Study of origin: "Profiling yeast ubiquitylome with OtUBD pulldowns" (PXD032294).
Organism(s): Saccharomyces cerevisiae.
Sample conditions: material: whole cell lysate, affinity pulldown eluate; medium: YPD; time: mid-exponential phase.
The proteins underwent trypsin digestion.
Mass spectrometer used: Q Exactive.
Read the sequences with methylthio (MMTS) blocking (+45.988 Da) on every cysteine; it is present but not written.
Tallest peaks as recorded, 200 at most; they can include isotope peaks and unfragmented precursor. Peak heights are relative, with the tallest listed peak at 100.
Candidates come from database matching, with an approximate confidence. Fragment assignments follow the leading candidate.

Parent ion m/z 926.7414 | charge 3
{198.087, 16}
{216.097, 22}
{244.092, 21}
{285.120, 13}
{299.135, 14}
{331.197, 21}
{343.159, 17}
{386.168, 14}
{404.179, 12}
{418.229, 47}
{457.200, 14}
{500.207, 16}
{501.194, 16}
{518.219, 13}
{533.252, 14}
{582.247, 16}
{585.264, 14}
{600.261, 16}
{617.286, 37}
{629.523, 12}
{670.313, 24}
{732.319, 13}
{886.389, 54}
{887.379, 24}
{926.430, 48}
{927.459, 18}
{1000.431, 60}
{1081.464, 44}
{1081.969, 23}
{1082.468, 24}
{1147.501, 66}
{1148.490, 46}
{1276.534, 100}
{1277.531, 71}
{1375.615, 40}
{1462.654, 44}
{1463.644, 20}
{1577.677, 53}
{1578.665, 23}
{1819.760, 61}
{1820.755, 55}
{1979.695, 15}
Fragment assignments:
| m/z | ion |
|---|---|
| 198.087 | int(SQ-H2O) |
| 216.097 | int(SQ) |
| 244.092 | int(GDA) |
| 299.135 | b(3)-H2O |
| 331.197 | y(3) |
| 343.159 | int(VGDA) |
| 386.168 | b(4)-H2O |
| 404.179 | b(4) |
| 418.229 | y(4) |
| 500.207 | b(5)-H2O |
| 501.194 | b(5)-NH3 |
| 518.219 | b(5) |
| 533.252 | y(5) |
| 600.261 | b(6)-NH3 |
| 617.286 | b(6) |
| 670.313 | y(6) |
| 886.389 | y(8) |
| 1000.431 | y(9) |
| 1081.464 | y(21)++ |
| 1081.969 | y(21)++ 13C |
| 1082.468 | y(21)++ 13C2 |
| 1147.501 | y(10) |
| 1276.534 | y(11) |
| 1277.531 | y(11) 13C |
| 1375.615 | y(12) |
| 1462.654 | y(13) |
| 1577.677 | y(14) |
| 1819.760 | y(17) |
| 1820.755 | y(17) 13C |
What it could be:
1. TSQSNVGDAVGNADSVEFNSEHDSPSK (0.99)
Mods: none; Chemical formula: C112H172N34O49; Calculated mass: 2777.2012 Da; Error: +0.4 ppm; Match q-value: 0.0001; Protein match: Myo-inositol transporter 1 (ITR1, P30605); Position in protein: 12-38; Species: Saccharomyces cerevisiae; Measured neutral mass: 2777.202 Da; Residues whose order the peaks leave open: T1-S4, G7-V10, G11-A13, S20-E21, P25-K27